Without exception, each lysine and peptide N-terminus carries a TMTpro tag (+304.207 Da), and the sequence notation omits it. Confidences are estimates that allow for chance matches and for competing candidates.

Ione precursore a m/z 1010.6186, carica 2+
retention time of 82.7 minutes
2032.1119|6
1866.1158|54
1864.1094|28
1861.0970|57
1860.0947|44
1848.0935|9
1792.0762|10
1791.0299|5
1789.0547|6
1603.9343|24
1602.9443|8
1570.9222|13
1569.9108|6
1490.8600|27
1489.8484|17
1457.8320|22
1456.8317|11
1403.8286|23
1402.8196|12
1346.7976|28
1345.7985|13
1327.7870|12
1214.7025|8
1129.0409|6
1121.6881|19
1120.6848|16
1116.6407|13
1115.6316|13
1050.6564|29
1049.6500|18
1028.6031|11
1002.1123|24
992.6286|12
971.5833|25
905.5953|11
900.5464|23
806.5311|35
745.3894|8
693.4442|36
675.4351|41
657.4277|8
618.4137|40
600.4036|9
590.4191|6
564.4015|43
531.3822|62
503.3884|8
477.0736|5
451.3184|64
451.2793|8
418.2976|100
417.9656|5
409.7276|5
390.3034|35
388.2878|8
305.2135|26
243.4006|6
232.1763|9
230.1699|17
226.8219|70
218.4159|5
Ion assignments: {"intact tag": 305.2135, "a(1)": 390.3034, "b(1)": 418.2976, "y(1)": 451.3184, "a(2)": 503.3884, "b(2)": 531.3822, "y(2)": 564.4015, "a(3)": 590.4191, "b(3)-H2O": 600.4036, "b(3)": 618.4137, "b(4)-H2O": 657.4277, "b(4)": 675.4351, "y(3)": 693.4442, "y(4)": 806.5311, "b(6)": 900.5464, "y(5)": 905.5953, "b(7)": 971.5833, "y(6)": 992.6286, "b(8)": 1028.6031, "y(7)": 1049.6500, "b(9)": 1115.6316, "b(9) 13C": 1116.6407, "y(8)": 1120.6848, "y(8) 13C": 1121.6881, "b(10)": 1214.7025, "b(11)": 1327.7870, "y(10)": 1345.7985, "y(11)": 1402.8196, "b(12)": 1456.8317, "y(12)": 1489.8484, "y(12) 13C": 1490.8600, "b(13)": 1569.9108, "y(13)": 1602.9443}
Assignment: ILSGPQAGSVLELK (confident)
PTMs: only the fixed ones
Precursor mass error: +0.1 ppm
Cleavages seen: 12 of 13
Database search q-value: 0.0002
Precursor neutral mass: 2019.223 Da

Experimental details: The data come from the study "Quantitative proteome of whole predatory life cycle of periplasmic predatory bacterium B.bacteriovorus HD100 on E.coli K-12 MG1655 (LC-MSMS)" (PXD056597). Source organism: Bdellovibrio bacteriovorus HD100. Peptides were generated by digestion with trypsin. Mass spectrometer: Orbitrap Fusion Lumos.